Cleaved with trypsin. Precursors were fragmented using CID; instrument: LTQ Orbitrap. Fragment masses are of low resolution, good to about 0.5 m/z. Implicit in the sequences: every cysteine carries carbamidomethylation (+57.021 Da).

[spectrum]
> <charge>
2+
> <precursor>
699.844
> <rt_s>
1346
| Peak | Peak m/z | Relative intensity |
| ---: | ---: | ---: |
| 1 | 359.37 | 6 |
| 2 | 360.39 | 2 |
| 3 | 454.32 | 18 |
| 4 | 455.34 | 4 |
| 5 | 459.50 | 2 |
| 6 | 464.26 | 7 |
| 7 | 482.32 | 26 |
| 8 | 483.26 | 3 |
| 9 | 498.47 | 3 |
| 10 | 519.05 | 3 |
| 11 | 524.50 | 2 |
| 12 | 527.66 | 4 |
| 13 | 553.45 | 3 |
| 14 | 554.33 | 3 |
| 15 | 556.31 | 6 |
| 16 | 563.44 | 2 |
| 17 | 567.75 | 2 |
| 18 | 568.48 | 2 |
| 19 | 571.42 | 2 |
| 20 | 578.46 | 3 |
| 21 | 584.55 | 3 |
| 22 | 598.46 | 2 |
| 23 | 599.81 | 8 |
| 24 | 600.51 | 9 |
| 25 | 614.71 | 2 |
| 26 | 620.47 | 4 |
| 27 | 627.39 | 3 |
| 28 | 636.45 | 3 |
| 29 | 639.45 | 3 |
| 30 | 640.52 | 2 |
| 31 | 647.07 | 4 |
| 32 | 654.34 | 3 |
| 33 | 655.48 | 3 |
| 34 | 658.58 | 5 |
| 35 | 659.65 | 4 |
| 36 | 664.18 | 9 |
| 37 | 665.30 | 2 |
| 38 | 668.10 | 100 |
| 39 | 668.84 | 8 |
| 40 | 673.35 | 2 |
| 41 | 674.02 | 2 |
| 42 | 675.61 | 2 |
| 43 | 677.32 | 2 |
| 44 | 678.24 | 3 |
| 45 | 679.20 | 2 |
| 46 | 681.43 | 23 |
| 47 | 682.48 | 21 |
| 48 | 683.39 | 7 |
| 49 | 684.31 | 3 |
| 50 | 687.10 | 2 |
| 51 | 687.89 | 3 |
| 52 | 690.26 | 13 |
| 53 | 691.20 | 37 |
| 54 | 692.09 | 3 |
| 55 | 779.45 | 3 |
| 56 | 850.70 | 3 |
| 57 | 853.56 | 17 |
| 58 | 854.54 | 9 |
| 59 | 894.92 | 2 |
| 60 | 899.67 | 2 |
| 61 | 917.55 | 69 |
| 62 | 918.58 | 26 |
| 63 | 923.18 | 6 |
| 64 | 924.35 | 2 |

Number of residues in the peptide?
A total of 13 residues.

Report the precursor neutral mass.
A neutral mass of 1397.673 Da follows from (m/z − 1.00728) × 2.

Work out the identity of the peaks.
917.55 y8; 691.20 p-H2O^2; 918.58 y8+i; 482.32 b5; 454.32 a5; 690.26 b7-H2O; 599.81 y11^2; 464.26 b5-H2O; 620.47 y5; 779.45 b8; 483.26 b5+i

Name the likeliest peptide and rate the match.
SLSGHPEAAQM[+15.9949]VR
ID confidence: firm, 99%
Alternative assignments: nothing close

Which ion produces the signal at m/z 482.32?
The peak at m/z 482.32 comes from b5, that is, the first 5 residues (SLSGH), charge 1+.

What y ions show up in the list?
y5, y8 and y11.

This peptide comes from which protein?
Cytoskeleton-associated protein 5 (Ckap5, A2AGT5), residues 1469 to 1481.

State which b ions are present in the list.
b5 and b8.